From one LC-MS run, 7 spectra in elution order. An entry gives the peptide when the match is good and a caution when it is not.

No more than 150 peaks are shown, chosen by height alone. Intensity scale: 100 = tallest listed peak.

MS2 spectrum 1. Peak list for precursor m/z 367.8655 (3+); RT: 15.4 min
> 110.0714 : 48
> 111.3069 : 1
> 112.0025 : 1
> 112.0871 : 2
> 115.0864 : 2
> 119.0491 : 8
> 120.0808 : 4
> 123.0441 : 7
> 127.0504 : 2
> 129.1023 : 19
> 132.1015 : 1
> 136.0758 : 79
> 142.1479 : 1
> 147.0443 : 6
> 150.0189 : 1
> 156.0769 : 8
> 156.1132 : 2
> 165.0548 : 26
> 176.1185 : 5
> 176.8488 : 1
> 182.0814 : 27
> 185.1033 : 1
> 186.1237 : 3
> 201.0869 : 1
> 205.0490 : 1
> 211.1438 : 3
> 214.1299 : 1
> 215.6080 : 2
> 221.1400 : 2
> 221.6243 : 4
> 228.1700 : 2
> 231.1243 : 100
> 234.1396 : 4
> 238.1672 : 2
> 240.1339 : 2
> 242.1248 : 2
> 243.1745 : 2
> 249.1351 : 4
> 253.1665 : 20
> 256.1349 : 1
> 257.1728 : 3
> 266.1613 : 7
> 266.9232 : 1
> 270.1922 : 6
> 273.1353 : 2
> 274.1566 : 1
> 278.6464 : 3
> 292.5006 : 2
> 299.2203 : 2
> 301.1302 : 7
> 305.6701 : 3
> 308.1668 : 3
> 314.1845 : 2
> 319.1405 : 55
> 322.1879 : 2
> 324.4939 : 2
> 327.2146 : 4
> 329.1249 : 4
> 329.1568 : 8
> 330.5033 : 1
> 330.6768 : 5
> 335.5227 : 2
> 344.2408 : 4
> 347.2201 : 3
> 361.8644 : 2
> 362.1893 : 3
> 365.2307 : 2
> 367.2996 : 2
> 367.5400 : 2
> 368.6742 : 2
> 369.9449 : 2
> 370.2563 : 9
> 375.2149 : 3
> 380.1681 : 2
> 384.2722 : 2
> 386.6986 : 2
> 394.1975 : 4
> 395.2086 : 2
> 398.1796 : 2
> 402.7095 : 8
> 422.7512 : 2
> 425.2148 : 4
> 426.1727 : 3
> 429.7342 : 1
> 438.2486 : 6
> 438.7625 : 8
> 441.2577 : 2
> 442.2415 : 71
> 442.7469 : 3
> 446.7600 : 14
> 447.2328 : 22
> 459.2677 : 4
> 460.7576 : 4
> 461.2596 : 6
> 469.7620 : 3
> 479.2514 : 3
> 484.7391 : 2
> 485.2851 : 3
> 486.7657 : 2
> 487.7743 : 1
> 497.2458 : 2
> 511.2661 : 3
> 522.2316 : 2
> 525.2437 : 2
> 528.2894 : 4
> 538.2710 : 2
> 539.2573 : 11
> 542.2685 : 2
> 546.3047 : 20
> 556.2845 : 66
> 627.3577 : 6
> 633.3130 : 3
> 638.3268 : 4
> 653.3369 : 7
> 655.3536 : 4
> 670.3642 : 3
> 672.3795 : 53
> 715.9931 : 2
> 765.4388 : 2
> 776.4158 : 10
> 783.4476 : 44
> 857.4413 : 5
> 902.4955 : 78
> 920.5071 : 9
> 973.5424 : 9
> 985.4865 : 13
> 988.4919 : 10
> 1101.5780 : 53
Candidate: IRGDNVKHY 99%
Calculated mass: 1100.5727 Da | Explained intensity: 60% | Cleavages seen: 8 of 8 | Source protein: Tyrosine-protein kinase Yes (YES1, P07947) | Protein positions: 204-212
Matched peaks: 136.0758: immonium Y, 902.4955: b8-H2O, 442.2415: b4, 556.2845: b5, 319.1405: y2, 1101.5780: precursor, 110.0714: immonium H, 783.4476: b7, 182.0814: y1, 447.2328: y3, 546.3047: y4, 253.1665: b2-NH3, 539.2573: b5-NH3, 988.4919: y8, 920.5071: b8, 329.1568: int. RGD, 301.1302: y2-H2O, 266.1613: int. KH, 270.1922: b2, 627.3577: a6, 330.6768: y5^2+, 327.2146: b3, 221.6243: b4^2+, 655.3536: b6, 528.2894: y4-H2O, 425.2148: b4-NH3, 460.7576: b8^2+, 638.3268: b6-NH3, 278.6464: b5^2+, 362.1893: precursor-NH3^3+, 299.2203: a3, 538.2710: b5-H2O, 112.0871: immonium R-NH3, 361.8644: precursor-H2O^3+, 238.1672: int. KH-CO, 765.4388: b7-H2O, 365.2307: int. VKH, 215.6080: y3-NH3^2+, 228.1700: int. VK, 214.1299: int. RG

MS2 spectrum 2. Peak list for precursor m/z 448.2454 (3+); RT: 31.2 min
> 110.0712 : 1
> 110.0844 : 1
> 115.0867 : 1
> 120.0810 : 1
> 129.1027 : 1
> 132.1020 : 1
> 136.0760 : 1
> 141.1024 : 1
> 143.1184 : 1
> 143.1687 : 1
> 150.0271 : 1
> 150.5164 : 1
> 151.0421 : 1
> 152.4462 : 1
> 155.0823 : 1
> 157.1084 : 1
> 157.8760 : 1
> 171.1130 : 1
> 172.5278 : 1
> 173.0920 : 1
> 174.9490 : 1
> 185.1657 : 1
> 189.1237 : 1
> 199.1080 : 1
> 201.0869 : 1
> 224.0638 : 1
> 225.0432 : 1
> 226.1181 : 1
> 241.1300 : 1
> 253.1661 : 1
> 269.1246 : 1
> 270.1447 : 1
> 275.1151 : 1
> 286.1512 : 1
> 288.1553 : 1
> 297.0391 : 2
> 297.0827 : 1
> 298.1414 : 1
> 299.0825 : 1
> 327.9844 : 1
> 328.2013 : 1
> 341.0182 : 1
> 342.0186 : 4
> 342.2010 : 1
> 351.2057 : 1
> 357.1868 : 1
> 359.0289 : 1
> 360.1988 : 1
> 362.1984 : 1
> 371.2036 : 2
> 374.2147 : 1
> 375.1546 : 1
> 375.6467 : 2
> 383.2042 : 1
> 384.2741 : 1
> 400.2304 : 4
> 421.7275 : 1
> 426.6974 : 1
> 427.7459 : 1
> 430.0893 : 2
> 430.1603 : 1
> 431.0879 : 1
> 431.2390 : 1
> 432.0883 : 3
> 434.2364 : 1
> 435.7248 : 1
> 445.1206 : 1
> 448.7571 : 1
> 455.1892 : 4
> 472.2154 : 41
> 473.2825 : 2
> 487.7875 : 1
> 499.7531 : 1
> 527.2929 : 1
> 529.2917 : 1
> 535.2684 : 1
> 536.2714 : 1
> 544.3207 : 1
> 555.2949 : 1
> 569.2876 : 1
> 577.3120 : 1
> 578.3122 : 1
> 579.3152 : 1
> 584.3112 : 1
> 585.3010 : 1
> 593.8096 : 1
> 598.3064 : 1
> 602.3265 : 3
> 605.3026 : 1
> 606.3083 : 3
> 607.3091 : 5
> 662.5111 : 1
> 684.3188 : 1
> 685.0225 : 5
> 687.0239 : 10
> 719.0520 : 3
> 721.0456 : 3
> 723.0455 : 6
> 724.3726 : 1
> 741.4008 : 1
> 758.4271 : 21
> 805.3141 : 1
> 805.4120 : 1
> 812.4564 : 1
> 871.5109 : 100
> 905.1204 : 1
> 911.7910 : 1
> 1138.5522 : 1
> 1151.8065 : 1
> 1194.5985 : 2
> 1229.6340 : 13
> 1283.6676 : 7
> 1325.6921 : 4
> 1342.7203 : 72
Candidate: READLREQRGL 99%
Calculated mass: 1341.7113 Da | Explained intensity: 70% | Cleavages seen: 10 of 10 | Source protein: Mitotic interactor and substrate of PLK1 (MISP, Q8IVT2) | Protein positions: 303-313
Matched peaks: 871.5109: y7, 1342.7203: precursor, 472.2154: b4, 758.4271: y6, 455.1892: b4-NH3, 602.3265: y5, 473.2825: y4, 1194.5985: b10-NH3, 371.2036: b6^2+, 741.4008: b6, 593.8096: y10^2+, 189.1237: y2, 529.2917: y9^2+, 427.7459: y7-NH3^2+, 435.7248: b7^2+, 585.3010: b5, 357.1868: b3, 584.3112: y5-H2O, 362.1984: b6-H2O^2+, 171.1130: y2-H2O, 724.3726: b6-NH3, 269.1246: b2-NH3, 527.2929: int. LREQ, 286.1512: b2, 569.2876: b9-NH3^2+, 499.7531: b8^2+, 201.0869: int. EA, 328.2013: y3-NH3, 132.1020: y1, 173.0920: int. EA-CO

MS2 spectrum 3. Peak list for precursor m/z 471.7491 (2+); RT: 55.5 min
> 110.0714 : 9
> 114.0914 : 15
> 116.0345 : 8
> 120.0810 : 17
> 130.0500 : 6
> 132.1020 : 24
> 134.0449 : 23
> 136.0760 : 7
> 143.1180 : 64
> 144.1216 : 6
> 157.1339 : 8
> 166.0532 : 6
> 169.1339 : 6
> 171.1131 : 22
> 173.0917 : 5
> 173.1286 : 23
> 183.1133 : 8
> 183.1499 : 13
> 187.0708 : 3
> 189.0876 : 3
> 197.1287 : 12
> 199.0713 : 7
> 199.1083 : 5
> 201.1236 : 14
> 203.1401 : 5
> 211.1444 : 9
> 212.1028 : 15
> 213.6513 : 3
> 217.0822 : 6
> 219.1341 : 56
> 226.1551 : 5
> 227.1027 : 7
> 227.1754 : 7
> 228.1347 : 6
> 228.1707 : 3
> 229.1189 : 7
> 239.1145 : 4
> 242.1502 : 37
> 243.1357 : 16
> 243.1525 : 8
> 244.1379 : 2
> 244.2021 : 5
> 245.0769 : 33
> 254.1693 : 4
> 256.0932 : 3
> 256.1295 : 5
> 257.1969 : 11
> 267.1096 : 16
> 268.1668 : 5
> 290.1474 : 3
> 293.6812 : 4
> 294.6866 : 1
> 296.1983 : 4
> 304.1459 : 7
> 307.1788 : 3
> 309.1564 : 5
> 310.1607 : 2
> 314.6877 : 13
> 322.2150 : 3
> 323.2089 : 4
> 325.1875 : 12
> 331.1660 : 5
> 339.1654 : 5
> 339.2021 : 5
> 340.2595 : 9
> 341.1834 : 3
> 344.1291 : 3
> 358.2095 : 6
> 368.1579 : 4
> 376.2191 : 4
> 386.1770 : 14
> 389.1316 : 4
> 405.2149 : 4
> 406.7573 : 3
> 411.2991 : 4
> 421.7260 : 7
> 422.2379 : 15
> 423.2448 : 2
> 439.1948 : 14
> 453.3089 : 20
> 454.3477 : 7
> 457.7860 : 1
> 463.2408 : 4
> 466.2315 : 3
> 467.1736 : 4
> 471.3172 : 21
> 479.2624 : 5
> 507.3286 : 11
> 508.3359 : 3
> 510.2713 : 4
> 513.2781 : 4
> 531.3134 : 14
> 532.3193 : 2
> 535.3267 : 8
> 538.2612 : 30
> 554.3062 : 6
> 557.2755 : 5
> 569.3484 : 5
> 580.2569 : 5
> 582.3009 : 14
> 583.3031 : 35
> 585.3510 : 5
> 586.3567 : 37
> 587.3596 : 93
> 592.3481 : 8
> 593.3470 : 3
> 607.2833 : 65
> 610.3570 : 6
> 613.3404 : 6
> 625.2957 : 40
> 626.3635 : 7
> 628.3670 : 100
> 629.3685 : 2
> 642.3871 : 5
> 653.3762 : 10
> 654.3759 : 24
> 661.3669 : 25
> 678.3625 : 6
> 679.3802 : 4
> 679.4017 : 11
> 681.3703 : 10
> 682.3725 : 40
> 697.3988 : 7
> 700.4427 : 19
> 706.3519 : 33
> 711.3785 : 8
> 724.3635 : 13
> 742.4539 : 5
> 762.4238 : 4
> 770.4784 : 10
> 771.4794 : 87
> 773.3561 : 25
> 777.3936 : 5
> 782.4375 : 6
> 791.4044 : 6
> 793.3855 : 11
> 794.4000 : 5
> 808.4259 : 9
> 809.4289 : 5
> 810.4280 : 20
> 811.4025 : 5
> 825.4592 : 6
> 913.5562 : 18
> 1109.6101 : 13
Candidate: HETAVSVSL 99%
Calculated mass: 941.4818 Da | Explained intensity: 20% | Cleavages seen: 7 of 8 | Source protein: Phospholipid-transporting ATPase IF (ATP11B, Q9Y2G3) | Protein positions: 710-718
Matched peaks: 607.2833: b6-H2O, 219.1341: y2, 625.2957: b6, 706.3519: b7-H2O, 538.2612: b5, 132.1020: y1, 267.1096: b2, 114.0914: y1-H2O, 439.1948: b4, 201.1236: y2-H2O, 724.3635: b7, 793.3855: b8-H2O, 110.0714: immonium H, 304.1459: b6-H2O^2+, 811.4025: b8, 239.1145: a2, 510.2713: a5, 463.2408: precursor-NH3^2+, 368.1579: b3

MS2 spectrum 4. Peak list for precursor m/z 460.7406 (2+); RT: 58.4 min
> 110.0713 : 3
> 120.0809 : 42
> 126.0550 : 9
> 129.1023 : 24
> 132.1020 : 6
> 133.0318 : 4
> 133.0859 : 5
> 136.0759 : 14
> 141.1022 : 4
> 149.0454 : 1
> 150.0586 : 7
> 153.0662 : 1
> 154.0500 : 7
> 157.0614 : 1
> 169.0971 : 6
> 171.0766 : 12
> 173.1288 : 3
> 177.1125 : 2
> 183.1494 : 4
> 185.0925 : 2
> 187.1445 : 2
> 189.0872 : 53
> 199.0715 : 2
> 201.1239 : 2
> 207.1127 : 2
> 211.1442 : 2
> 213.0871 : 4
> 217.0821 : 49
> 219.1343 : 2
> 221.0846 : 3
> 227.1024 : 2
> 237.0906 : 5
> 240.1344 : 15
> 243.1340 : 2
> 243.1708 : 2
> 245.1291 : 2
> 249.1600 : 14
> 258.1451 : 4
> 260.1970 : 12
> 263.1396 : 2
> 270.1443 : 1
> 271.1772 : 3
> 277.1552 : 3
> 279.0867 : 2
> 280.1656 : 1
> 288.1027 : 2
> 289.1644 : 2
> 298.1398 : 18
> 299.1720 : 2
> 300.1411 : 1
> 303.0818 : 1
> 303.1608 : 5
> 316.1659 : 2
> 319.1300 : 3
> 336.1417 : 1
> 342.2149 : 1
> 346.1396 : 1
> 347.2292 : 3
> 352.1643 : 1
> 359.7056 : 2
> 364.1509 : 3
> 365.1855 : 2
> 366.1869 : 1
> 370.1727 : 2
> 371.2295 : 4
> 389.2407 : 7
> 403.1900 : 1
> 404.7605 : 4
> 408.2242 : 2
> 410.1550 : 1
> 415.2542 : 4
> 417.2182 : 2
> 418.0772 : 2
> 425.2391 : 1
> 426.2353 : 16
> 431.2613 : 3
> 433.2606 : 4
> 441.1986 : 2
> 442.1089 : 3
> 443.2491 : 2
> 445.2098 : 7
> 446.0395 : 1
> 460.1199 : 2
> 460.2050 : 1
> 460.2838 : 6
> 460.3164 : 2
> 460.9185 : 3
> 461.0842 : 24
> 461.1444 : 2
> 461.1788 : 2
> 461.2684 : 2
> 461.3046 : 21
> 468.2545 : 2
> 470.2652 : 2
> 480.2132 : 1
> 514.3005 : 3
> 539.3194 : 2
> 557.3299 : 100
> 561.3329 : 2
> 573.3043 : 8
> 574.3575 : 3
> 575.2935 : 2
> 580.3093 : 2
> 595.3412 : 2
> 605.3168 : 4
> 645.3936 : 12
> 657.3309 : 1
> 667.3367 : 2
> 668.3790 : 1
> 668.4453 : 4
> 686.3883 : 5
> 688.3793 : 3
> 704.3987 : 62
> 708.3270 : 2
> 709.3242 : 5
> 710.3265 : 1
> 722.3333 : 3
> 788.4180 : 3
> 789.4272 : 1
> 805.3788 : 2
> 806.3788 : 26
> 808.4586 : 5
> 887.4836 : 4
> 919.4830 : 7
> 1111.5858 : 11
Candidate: SEFPAEKL 99%
Calculated mass: 919.4651 Da | Explained intensity: 52% | Cleavages seen: 5 of 7 | Source protein: Uncharacterized protein KIAA1755 (KIAA1755, Q5JYT7) | Protein positions: 1007-1014
Matched peaks: 557.3299: y5, 704.3987: y6, 189.0872: a2, 217.0821: b2, 120.0809: immonium F, 298.1398: int. PAE, 426.2353: int. PAEK, 240.1344: int. EK-H2O, 260.1970: y2, 389.2407: y3, 445.2098: int. EFPA, 132.1020: y1, 169.0971: int. PA, 686.3883: y6-H2O, 371.2295: y3-H2O, 141.1022: int. PA-CO, 258.1451: int. EK, 364.1509: b3, 316.1659: int. FPA, 539.3194: y5-H2O, 443.2491: y4-NH3, 245.1291: int. FP, 199.0715: b2-H2O, 243.1708: y2-NH3, 346.1396: b3-H2O

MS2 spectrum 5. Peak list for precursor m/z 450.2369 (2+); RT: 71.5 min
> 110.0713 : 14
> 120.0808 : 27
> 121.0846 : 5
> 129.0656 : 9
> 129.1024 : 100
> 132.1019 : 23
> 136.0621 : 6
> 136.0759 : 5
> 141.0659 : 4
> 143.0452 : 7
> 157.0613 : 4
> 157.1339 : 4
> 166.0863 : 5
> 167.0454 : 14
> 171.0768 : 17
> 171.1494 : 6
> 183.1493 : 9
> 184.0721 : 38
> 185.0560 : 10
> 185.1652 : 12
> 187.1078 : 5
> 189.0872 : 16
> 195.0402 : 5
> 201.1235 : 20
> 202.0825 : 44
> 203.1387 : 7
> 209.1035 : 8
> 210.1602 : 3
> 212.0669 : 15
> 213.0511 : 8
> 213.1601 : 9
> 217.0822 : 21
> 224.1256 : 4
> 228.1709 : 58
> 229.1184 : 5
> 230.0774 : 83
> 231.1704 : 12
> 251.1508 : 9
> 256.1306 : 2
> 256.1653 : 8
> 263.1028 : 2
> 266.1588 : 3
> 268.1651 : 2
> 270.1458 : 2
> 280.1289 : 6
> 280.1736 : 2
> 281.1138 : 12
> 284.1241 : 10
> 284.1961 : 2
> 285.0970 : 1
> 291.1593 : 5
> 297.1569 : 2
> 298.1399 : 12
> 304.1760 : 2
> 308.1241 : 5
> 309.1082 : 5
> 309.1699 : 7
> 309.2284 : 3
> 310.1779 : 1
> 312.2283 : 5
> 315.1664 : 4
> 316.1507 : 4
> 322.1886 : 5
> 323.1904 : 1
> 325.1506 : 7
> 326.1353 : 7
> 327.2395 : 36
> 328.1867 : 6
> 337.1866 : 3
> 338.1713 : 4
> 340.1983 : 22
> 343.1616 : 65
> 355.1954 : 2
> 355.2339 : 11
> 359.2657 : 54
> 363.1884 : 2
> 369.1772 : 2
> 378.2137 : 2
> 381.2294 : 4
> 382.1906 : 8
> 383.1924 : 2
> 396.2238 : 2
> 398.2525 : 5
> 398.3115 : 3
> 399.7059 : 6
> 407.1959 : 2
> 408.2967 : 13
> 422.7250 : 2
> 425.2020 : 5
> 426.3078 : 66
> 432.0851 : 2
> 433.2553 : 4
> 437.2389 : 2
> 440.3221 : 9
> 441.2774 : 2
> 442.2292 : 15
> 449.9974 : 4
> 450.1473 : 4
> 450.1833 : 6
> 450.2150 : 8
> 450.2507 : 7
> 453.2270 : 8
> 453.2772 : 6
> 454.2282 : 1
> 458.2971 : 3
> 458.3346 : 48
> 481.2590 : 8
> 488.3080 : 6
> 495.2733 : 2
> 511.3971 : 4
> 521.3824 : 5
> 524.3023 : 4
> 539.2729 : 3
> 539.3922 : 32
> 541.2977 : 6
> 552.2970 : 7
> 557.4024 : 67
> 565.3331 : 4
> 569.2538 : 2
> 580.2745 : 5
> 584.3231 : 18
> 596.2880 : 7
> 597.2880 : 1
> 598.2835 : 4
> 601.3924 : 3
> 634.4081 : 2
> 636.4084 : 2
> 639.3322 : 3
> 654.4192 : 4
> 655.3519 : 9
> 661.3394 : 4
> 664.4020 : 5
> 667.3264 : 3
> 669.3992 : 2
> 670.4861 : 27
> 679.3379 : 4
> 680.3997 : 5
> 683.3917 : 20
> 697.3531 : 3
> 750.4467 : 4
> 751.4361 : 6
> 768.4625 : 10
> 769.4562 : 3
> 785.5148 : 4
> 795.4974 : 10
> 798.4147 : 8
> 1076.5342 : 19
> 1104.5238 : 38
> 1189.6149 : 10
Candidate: TDVMLHAL 90%
Calculated mass: 898.4582 Da | Explained intensity: 11% | Cleavages seen: 7 of 7 | Source protein: E3 ubiquitin-protein ligase HUWE1 (HUWE1, Q7Z6Z7) | Protein positions: 582-589
Matched peaks: 132.1019: y1, 340.1983: y3, 217.0822: b2, 683.3917: y6, 584.3231: y5, 189.0872: a2, 110.0713: immonium H, 298.1399: b3-H2O, 798.4147: y7, 203.1387: y2, 453.2772: y4, 322.1886: y3-H2O, 316.1507: b3, 323.1904: y3-H2O iso1
Looks chimeric with: NDIVVKVL [z=2] - 230.0774: b2, 231.1704: y2, 343.1616: b3, 359.2657: y3, 442.2292: b4, 458.3346: y4, 541.2977: b5, 557.4024: y5, 670.4861: y6, 768.4625: b7, 785.5148: y7

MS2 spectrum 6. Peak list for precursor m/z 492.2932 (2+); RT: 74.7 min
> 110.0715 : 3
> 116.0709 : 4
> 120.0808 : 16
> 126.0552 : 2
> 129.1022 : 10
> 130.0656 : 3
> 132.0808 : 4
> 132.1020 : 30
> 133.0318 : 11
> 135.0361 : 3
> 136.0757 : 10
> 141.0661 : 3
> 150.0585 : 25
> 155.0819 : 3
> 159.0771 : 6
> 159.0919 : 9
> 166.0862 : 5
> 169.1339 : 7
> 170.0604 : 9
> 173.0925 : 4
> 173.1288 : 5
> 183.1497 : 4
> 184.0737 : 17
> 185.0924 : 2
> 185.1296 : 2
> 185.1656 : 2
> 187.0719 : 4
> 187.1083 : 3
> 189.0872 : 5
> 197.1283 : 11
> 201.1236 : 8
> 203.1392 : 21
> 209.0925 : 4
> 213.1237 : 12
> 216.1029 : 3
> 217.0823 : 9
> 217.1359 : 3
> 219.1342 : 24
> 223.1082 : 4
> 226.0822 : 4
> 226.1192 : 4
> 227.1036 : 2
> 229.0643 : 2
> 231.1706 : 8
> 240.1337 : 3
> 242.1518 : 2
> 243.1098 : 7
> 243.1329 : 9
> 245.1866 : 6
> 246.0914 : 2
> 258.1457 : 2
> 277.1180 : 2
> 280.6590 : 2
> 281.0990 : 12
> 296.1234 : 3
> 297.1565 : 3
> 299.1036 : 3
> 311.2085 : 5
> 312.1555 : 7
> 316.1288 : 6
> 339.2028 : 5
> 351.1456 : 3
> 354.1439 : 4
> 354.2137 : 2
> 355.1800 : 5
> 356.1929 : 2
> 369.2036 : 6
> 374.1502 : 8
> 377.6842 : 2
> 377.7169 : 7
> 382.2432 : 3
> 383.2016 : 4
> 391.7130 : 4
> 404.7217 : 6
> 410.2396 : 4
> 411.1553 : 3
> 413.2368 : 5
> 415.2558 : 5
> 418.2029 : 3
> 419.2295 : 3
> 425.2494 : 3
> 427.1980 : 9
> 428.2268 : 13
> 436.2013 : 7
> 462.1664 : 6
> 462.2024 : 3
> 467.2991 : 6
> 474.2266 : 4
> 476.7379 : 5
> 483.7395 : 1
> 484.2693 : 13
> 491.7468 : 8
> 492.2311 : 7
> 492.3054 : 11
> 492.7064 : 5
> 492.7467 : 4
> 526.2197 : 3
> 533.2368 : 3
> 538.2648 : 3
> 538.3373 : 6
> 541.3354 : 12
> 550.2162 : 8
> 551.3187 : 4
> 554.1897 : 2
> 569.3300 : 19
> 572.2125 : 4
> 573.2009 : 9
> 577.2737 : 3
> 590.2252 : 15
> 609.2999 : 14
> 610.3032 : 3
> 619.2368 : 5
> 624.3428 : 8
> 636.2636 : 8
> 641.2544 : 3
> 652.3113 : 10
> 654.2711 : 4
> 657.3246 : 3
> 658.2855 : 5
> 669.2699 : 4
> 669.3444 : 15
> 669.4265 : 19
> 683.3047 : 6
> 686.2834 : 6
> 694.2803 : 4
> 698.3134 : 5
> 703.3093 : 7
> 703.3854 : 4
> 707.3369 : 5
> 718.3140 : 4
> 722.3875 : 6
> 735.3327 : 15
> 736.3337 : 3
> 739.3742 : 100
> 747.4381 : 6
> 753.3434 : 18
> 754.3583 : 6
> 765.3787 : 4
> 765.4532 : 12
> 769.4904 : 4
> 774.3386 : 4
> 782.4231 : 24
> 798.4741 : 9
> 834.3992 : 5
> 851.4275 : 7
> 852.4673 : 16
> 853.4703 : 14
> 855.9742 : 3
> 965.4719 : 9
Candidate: KETPLPVSL 45%; alternatively ASSPLLPVSL 40%
Matched peaks, assuming the first: 132.1020: y1, 219.1342: y2, 569.3300: b5, 765.4532: b7, 541.3354: a5, 201.1236: y2-H2O, 747.4381: b7-H2O, 415.2558: y4, 551.3187: b5-H2O, 240.1337: b2-H2O, 258.1457: b2

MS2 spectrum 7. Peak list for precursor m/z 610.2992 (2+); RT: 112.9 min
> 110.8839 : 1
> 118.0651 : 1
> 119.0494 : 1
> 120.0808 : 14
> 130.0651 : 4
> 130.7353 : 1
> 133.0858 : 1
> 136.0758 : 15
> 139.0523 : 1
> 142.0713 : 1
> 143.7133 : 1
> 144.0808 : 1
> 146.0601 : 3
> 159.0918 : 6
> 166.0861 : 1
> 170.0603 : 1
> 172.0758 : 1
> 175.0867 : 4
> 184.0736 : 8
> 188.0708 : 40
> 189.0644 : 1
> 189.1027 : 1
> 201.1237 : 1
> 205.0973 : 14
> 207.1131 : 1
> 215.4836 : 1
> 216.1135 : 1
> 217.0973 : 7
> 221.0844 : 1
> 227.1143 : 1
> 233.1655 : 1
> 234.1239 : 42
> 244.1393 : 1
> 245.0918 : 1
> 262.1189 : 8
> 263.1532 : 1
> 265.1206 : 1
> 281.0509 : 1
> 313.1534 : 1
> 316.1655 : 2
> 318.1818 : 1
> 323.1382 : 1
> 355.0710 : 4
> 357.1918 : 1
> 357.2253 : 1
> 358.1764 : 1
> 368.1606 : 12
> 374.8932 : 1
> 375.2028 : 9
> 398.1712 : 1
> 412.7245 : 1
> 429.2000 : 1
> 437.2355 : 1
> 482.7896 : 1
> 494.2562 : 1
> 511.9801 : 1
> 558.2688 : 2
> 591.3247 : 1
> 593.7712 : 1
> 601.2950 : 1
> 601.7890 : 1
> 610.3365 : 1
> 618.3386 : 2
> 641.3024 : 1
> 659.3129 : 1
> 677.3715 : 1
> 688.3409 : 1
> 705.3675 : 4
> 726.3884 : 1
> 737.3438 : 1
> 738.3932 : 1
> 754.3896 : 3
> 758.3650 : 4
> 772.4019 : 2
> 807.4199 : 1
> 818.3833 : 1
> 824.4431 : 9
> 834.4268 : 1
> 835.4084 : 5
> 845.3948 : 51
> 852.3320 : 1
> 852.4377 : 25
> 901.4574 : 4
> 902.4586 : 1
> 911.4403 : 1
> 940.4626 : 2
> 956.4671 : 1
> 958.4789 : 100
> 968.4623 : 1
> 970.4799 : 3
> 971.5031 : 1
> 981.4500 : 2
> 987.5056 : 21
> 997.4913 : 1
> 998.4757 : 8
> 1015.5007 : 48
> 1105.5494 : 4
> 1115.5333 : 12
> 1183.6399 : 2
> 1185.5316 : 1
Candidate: NFLSRSFYW 99%
Calculated mass: 1218.5822 Da | Explained intensity: 75% | Cleavages seen: 8 of 8 | Source protein: Armadillo repeat-containing protein 1 (ARMC1, Q9NVT9) | Protein positions: 274-282
Matched peaks: 958.4789: y7, 845.3948: y6, 1015.5007: b8, 234.1239: a2, 852.4377: b7, 987.5056: a8, 136.0758: immonium Y, 120.0808: immonium F, 205.0973: y1, 368.1606: y2, 824.4431: a7, 375.2028: b3, 262.1189: b2, 998.4757: b8-NH3, 159.0918: immonium W, 835.4084: b7-NH3, 758.3650: y5, 1105.5494: y8, 705.3675: b6, 940.4626: y7-H2O, 618.3386: b5, 601.7890: precursor-NH3^2+, 357.1918: b3-H2O, 358.1764: b3-NH3, 997.4913: b8-H2O, 677.3715: a6, 834.4268: b7-H2O, 601.2950: precursor-H2O^2+, 688.3409: b6-NH3, 201.1237: int. LS, 244.1393: int. SR, 245.0918: b2-NH3, 398.1712: int. SFY, 357.2253: int. LSR

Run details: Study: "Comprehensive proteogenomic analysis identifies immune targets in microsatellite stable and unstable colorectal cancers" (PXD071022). The sample derives from Homo sapiens. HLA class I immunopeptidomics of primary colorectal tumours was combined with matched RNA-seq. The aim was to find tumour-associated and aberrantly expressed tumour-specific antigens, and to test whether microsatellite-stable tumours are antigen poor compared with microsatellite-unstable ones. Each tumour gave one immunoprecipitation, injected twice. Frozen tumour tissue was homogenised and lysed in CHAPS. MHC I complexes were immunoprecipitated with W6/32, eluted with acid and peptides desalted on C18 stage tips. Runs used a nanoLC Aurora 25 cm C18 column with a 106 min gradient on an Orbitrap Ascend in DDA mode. Sample details: material: primary tumor tissue (large intestine); clinical group: colorectal adenocarcinoma; extract: HLA class I peptides (W6/32 immunoprecipitation). No enzymatic digestion preceded the measurement of these peptides. Instrument used: Orbitrap Ascend.